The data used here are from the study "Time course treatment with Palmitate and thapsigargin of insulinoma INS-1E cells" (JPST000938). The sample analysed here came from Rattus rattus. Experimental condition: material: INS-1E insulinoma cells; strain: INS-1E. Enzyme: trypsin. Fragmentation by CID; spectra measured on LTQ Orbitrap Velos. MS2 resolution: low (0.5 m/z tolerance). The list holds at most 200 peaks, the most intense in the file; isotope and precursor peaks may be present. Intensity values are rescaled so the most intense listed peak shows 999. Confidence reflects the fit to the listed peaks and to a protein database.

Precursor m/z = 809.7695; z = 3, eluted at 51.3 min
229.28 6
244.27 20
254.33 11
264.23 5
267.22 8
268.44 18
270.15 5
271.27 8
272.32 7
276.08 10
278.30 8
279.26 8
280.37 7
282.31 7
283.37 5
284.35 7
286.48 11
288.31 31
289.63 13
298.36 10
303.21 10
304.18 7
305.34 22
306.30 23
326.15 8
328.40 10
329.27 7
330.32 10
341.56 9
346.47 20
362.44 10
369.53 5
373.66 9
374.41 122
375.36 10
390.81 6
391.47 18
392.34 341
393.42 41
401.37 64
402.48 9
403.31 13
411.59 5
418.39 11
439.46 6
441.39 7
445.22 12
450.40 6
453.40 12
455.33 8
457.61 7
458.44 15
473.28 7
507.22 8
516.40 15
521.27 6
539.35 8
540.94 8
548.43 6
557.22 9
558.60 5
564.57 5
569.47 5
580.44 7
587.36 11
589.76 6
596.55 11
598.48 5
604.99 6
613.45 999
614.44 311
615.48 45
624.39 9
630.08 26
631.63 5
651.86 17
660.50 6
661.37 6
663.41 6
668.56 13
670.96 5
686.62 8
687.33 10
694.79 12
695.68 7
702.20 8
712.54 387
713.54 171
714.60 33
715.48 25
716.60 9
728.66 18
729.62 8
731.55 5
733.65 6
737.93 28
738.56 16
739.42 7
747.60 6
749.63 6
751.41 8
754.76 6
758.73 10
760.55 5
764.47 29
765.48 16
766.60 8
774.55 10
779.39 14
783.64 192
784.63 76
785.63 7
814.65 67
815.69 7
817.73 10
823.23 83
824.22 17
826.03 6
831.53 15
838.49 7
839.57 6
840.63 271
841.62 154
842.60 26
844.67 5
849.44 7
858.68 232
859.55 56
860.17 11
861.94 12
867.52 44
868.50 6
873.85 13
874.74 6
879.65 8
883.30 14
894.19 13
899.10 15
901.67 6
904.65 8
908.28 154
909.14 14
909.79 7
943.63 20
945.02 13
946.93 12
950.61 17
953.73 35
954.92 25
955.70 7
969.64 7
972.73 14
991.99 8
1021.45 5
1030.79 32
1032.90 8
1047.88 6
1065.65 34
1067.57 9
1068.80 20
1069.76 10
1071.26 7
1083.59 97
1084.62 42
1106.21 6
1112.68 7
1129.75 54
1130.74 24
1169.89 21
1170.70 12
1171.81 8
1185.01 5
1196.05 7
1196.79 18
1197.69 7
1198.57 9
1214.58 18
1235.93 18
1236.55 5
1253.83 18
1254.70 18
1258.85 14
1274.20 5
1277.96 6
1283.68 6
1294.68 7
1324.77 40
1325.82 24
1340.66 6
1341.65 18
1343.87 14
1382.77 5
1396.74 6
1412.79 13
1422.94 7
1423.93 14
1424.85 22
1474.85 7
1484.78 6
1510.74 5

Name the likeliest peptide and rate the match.
1. (+304.21)-SPPEVSEVETDLGAVPDLLR (99%)

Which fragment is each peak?
288.31  y2
392.34  b1
393.42  b1 iso1
401.37  y3
402.48  y3 iso1
613.45  y5
614.44  y5 iso1
712.54  y6
713.54  y6 iso1
737.93  b11²⁺
783.64  y7
784.63  y7 iso1
814.65  b5
815.69  b5 iso1
823.23  b13²⁺
840.63  y8
841.62  y8 iso1
858.68  b14²⁺
908.28  b15²⁺
953.73  y9
954.92  y9 iso1
1030.79  b7
1068.80  y10
1069.76  y10 iso1
1129.75  b8
1130.74  b8 iso1
1169.89  y11
1170.70  y11 iso1